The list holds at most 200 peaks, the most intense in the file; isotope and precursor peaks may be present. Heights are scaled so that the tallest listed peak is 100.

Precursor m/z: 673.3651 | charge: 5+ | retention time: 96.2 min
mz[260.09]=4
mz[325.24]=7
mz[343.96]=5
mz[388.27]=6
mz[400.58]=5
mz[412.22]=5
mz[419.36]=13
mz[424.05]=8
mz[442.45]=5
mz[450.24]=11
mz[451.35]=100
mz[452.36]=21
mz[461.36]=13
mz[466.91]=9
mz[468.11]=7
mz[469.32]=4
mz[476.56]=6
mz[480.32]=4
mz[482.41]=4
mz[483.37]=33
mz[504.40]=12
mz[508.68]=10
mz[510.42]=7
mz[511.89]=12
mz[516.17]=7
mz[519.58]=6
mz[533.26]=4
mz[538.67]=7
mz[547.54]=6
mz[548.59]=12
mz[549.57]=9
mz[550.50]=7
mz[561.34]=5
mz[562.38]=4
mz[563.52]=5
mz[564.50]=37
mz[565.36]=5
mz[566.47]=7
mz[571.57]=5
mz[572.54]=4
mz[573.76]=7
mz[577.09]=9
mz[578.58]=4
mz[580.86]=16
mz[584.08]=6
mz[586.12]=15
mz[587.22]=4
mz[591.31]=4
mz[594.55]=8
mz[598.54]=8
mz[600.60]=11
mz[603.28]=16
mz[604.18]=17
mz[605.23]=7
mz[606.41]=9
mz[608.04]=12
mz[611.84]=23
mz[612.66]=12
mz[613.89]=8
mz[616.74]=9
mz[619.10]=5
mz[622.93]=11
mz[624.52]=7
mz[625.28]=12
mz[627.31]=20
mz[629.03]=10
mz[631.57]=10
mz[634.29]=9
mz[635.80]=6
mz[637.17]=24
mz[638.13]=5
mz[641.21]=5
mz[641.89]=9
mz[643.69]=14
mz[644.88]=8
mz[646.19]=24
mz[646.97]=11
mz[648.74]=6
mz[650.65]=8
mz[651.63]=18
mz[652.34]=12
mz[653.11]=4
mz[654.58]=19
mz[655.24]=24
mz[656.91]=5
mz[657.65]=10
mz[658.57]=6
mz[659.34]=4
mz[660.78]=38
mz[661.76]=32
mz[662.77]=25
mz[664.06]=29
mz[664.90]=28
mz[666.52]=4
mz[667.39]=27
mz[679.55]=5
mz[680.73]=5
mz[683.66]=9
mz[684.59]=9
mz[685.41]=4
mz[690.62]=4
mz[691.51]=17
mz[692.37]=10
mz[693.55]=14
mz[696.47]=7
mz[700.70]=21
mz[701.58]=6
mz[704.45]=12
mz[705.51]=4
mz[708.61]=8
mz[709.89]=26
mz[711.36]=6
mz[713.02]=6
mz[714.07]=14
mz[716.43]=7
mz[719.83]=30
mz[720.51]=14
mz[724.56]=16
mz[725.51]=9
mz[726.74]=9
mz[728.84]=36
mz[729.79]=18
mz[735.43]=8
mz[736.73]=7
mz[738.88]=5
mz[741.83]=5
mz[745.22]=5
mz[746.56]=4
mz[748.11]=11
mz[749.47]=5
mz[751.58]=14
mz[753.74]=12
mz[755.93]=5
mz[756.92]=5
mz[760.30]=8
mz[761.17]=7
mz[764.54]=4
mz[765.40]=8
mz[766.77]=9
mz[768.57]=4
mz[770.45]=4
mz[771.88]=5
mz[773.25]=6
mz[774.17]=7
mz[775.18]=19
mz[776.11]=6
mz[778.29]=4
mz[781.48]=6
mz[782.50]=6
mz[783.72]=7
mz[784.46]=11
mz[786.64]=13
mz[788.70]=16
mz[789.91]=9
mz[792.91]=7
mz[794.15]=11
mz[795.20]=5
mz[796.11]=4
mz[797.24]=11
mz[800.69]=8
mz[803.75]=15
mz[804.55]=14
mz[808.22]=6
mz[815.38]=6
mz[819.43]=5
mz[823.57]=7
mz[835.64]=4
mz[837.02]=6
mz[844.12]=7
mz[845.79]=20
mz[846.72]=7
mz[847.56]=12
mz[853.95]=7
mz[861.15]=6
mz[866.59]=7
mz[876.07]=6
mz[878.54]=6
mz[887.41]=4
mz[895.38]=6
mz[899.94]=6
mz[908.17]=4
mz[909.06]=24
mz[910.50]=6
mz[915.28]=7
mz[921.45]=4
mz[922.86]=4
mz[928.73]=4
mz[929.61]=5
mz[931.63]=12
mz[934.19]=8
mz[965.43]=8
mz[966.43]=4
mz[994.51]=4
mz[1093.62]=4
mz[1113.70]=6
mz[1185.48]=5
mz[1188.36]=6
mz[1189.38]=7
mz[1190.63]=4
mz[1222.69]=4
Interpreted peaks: 451.35 = y1; 564.50 = y2; 823.57 = y4; 909.06 = y13++; 419.36 = b1; 603.28 = b3; 704.45 = b4; 965.43 = b6; 483.37 = b6++; 1093.62 = b7; 1222.69 = b8; 452.36 = y1 iso1; 565.36 = y2 iso1; 705.51 = b4 iso1; 966.43 = b6 iso1
Ranked matches:
#1 [+304.2071]-NPSTNFQEPVQPLTQQQVAQMQLK[+304.2071], near certain
Chemical formula: C135[13C]14H242N36[15N]4O45S | Mass error: -1.7 ppm | Taxon: Homo sapiens | Neutral mass: 3361.789 Da

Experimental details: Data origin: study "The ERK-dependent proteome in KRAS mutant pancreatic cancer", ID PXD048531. Taxonomy: Homo sapiens. Sample details: material: cultured cells; health: pancreatic ductal adenocarcinoma (KRAS mutant); extract: total peptides (global proteome); multiplexed conditions: SCH772984 1 uM vs vehicle (DMSO), 1 h and 24 h; fraction: 8. The enzyme used for digestion was trypsin. Peptides were fragmented with CID and the spectra were recorded on Orbitrap Fusion Lumos. The fragment scans are low resolution (about ±0.5 m/z).